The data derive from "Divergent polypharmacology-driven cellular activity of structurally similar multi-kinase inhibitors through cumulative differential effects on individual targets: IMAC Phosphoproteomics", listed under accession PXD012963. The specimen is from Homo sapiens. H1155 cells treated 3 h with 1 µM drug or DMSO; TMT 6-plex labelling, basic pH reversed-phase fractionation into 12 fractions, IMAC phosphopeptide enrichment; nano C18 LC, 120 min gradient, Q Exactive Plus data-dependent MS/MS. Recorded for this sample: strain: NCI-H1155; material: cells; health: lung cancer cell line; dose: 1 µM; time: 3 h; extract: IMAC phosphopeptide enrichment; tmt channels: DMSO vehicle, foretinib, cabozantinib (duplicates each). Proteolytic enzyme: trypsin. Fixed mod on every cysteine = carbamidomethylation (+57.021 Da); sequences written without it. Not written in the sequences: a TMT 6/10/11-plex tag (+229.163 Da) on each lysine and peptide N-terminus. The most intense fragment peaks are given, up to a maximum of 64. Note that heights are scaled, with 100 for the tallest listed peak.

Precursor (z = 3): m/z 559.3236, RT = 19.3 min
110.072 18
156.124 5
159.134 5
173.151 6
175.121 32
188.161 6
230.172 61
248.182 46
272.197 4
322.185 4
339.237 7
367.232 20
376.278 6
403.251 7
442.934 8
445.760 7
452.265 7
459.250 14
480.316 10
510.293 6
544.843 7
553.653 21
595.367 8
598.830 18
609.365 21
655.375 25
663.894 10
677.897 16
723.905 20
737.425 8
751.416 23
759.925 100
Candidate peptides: {"HLHNKEHFR": "99%"}
Elemental formula: C70[13C]8H120N22[15N]2O17; Monoisotopic mass: 1674.9472 Da; Error: +1.0 ppm; Explained intensity: 49%; Bond coverage: 6 of 8; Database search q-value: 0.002; From protein: Ribosome biogenesis protein BMS1 homolog (BMS1, Q14692); Protein's organism: Homo sapiens; Stretches of unproven order: H3-K5
Fragment annotation:
* 230.172 = whole tag
* 175.121 = y1
* 655.375 = y8++
* 609.365 = b6++
* 553.653 = p-NH3+++
* 367.232 = b1
* 110.072 = H immonium
* 598.830 = y7++
* 677.897 = b7++
* 459.250 = y3
* 480.316 = b2
* 544.843 = b5++
* 339.237 = a1
* 322.185 = y2